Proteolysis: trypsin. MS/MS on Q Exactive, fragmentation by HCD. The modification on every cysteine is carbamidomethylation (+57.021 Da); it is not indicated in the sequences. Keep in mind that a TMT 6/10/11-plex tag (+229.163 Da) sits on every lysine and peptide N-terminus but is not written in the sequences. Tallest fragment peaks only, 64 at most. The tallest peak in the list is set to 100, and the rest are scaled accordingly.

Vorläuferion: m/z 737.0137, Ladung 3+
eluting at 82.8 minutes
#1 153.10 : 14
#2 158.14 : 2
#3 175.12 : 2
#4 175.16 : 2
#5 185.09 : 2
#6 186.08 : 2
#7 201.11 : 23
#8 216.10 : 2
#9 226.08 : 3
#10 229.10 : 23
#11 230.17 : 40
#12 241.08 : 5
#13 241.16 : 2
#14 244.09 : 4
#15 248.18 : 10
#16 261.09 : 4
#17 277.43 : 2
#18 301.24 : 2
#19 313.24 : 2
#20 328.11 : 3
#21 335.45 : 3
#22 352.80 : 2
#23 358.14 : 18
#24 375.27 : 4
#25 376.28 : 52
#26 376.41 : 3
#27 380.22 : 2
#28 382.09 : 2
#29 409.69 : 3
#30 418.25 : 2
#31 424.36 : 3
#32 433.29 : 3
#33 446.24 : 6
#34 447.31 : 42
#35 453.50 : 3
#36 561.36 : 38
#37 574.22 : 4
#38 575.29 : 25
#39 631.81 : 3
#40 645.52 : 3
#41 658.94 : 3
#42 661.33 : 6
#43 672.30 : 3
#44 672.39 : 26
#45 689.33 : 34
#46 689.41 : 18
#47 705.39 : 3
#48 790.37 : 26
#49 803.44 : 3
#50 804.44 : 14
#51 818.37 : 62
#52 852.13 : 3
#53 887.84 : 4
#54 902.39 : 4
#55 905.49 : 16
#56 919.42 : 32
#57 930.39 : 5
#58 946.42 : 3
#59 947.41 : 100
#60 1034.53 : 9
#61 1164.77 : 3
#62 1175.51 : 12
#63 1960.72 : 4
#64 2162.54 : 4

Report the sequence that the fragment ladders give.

Precursor m/z = 737.0137, charge = 3+, neutral mass = 2208.019 Da.

y series, read from the C-terminus, starting from water plus a proton (19.018):
y1 376.28: +357.26 = K(+229.16)
y2 447.31: +71.03 = A
y3 561.36: +114.05 = N
y4 689.41: +128.05 = Q
y5 804.44: +115.03 = D
y6 905.49: +101.05 = T
y7 1034.53: +129.04 = E
Gap between the last y ion and the whole peptide (MH+): 1174.50 = an unread stretch

Take a proton (1.007) as the start and read the b series from the N-terminus:
b2 446.24: +445.23 = a gap consistent with D + T, or E + S, after taking off the terminal +229.16
b3 575.29: +129.05 = E
b4 689.33: +114.04 = N
b5 818.37: +129.04 = E
b6 947.41: +129.04 = E
b8 1175.51: +228.10 = a gap consistent with D + L/I, or E + V, or M + P, or N + N

Sequence with mass gaps: [445.23]ENEE[228.10]ETDQNAK.

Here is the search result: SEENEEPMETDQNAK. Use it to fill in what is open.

Gap 445.23 -> (+229.16)-SE (445.238)
Gap 228.10 -> PM (228.093)
The peptide's calculated mass is 2208.026 Da.

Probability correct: 99%
Fragment ions: int(PM-CO) at 201.11; int(EN-CO) at 216.10; int(EN-H2O) at 226.08; int(PM) at 229.10; intact tag at 230.17; int(EN) at 244.09; int(ME) at 261.09; int(EPM) at 358.14; y1 at 376.28; a2 at 418.25; b2 at 446.24; y2 at 447.31; y3 at 561.36; int(PMETD) at 574.22; b3 at 575.29; y9²⁺ at 631.81; a4 at 661.33; b4-NH3 at 672.30; y4-NH3 at 672.39; b4 at 689.33; y4 at 689.41; a5 at 790.37; y5 at 804.44; b5 at 818.37; y6 at 905.49; a6 at 919.42; b6-NH3 at 930.39; b6 at 947.41; y7 at 1034.53; b8 at 1175.51